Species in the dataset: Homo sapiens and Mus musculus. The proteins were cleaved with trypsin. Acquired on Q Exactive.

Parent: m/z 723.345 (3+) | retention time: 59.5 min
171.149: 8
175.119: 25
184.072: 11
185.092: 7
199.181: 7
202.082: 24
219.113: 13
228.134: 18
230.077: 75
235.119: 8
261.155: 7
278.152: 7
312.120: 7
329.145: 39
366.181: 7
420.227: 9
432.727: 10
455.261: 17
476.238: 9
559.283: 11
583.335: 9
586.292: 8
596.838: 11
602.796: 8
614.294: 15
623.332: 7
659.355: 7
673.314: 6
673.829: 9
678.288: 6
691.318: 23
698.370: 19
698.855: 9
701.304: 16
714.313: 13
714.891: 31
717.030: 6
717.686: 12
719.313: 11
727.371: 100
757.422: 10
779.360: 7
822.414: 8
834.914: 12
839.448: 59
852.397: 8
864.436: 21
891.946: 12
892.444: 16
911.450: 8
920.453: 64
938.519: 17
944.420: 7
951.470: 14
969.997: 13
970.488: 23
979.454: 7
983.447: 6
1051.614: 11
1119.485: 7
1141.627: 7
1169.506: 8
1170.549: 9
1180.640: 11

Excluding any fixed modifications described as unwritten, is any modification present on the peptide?
Modifications to report: none.

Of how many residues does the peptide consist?
22 residues in total.

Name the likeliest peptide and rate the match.
NDVGGGGSESQELVPRPGGNNK
Confidence: 90%

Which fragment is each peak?
a2 202.082; b2 230.077; y2 261.155; b3-NH3 312.120; b3 329.145; y8^2 420.227; y6 586.292; y13^2 698.370; y8-NH3 822.414; y16^2 834.914; y8 839.448; y18^2 891.946; y18^2 13C 892.444; y19-H2O^2 911.450; y19^2 920.453; y9 938.519; y20^2 969.997; y10 1051.614; y11 1180.640